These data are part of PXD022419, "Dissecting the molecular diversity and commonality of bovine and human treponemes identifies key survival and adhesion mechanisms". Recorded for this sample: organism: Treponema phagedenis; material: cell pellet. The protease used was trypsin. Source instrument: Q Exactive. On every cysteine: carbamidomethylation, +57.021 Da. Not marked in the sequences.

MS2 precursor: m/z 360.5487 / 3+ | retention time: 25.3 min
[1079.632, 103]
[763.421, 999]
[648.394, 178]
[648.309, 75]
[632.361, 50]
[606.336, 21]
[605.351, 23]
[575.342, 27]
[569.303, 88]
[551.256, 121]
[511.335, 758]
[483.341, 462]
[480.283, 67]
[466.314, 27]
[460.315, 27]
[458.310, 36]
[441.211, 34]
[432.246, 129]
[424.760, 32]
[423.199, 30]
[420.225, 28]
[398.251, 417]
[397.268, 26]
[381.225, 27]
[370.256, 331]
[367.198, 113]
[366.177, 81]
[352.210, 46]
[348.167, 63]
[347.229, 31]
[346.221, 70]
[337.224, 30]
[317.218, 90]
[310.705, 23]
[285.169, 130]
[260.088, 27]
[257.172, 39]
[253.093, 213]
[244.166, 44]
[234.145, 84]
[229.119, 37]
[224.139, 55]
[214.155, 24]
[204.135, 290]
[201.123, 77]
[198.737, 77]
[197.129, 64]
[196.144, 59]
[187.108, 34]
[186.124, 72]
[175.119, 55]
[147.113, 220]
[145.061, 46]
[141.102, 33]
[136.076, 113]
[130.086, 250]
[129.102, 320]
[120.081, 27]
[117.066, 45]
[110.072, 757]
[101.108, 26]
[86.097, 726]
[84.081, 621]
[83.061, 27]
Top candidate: RGALLHDIGK
Match confidence: 99%
PTMs: none
Matched intensity: 81%
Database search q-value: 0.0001
Measured neutral mass: 1078.624 Da
Residues whose order the peaks leave open: R1-A3
Ions assigned: 763.421 [b7], 511.335 [b5], 110.072 [H immonium], 86.097 [L/I immonium], 84.081 [K-NH3 immonium], 483.341 [a5], 398.251 [b4], 370.256 [a4], 129.102 [y1-H2O], 204.135 [y2], 130.086 [y1-NH3], 147.113 [y1], 253.093 [int. HD], 648.394 [b6], 285.169 [b3], 432.246 [y4], 1079.632 [p], 317.218 [y3], 569.303 [y5], 366.177 [int. LHD], 201.123 [int. DI-CO], 186.124 [y2-H2O], 257.172 [a3], 229.119 [int. DI], 187.108 [y2-NH3], 423.199 [int. HDIG], 381.225 [b4-NH3], 101.108 [K immonium]
Another precursor seems to contribute: SGDLLSK (2+), giving 145.061 [b2], 234.145 [y2], 260.088 [b3], 347.229 [y3], 460.315 [y4], 575.342 [y5], 632.361 [y6]